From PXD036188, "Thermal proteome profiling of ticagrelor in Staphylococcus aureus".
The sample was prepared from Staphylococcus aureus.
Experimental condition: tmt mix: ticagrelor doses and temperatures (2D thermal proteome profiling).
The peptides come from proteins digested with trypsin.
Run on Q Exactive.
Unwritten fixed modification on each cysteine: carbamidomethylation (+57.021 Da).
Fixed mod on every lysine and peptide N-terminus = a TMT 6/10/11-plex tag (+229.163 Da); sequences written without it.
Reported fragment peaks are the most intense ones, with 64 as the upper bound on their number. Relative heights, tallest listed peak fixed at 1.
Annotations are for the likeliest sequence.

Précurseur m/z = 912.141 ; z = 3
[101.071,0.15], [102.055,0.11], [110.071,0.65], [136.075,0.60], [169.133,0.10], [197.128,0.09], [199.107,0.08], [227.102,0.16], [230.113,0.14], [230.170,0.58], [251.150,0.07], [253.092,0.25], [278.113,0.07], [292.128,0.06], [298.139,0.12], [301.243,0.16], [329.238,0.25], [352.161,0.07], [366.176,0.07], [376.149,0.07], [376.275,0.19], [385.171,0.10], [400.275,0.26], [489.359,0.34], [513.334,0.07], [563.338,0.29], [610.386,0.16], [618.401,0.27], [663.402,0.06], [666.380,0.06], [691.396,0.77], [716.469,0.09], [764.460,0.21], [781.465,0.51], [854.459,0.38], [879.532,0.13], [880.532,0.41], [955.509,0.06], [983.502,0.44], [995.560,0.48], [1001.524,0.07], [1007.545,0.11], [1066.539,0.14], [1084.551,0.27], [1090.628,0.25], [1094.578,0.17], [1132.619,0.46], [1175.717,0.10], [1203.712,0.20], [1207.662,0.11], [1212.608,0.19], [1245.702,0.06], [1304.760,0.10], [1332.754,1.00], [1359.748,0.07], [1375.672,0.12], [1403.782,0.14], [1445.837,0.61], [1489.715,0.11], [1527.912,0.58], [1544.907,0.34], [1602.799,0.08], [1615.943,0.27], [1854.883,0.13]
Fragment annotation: [(101.071, "imm Q"), (102.055, "imm E"), (110.071, "imm H"), (136.075, "imm Y"), (230.113, "int TQ"), (230.170, "tag ion"), (251.150, "int LH"), (253.092, "int HD"), (278.113, "int YN"), (292.128, "int YQ"), (301.243, "a1"), (329.238, "b1"), (352.161, "int HDV"), (366.176, "int LHD"), (400.275, "b2"), (489.359, "y2"), (563.338, "b3"), (618.401, "y3"), (663.402, "a4"), (691.396, "b4"), (781.465, "y4"), (854.459, "b5"), (880.532, "y5"), (955.509, "a6"), (983.502, "b6"), (995.560, "y6"), (1066.539, "b7-H2O"), (1084.551, "b7"), (1132.619, "y7"), (1212.608, "b8"), (1245.702, "y8"), (1359.748, "y9"), (1375.672, "b9"), (1489.715, "b10"), (1602.799, "b11"), (1854.883, "b13")]
Match: VAYQYETQYNLHDVYEKL (confidence 99%)
Mods: only the fixed ones | Chemical formula: C121[13C]8H190N26[15N]2O37 | Calculated mass: 2733.4056 Da | Cleavages seen: 16 of 17 | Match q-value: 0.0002 | Taxon: Staphylococcus aureus | Precursor neutral mass: 2733.401 Da | Residues the ladder does not order: K17-L18